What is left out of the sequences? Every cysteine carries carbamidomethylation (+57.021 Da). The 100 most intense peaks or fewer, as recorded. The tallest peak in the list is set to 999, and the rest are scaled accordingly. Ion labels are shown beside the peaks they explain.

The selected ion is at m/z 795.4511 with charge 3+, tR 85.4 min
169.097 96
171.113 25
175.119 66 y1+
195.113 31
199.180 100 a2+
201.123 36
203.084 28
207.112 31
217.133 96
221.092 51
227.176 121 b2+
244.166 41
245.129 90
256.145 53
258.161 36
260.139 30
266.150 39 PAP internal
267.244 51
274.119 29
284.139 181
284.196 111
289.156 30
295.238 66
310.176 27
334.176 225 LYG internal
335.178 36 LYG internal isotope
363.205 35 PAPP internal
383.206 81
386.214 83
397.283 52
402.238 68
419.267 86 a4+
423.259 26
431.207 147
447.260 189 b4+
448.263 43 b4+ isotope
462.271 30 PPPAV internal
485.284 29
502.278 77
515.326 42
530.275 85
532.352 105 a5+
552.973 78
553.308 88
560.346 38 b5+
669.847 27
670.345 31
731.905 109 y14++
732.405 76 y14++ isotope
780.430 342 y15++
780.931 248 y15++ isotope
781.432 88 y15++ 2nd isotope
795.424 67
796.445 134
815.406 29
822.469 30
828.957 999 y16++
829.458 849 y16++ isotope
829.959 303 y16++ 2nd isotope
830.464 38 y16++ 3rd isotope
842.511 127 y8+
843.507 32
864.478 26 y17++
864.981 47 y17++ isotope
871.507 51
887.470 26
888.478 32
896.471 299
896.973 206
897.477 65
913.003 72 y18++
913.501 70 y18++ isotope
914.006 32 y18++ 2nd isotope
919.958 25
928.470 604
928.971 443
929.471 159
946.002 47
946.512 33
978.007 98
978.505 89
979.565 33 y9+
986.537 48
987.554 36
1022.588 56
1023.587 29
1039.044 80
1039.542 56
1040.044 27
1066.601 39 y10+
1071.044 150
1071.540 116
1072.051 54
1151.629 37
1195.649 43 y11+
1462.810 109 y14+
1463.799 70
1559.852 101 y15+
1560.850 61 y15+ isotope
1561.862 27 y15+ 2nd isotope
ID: LLYGLPAPPPAVESHPLTVGSLR, 99%
Elemental formula: C111H178N28O30
Error: +2.1 ppm
Bonds covered: 12 of 22
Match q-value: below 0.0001
Taxon: Myxococcus xanthus
Precursor neutral mass: 2383.331 Da
Order not fixed by the main ion series: Y3-G4, P10-V12, P16-L22

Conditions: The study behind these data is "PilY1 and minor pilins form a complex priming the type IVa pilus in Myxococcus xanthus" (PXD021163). Source organism: Myxococcus xanthus DK 1622. Protease: trypsin. Instrument | Q Exactive.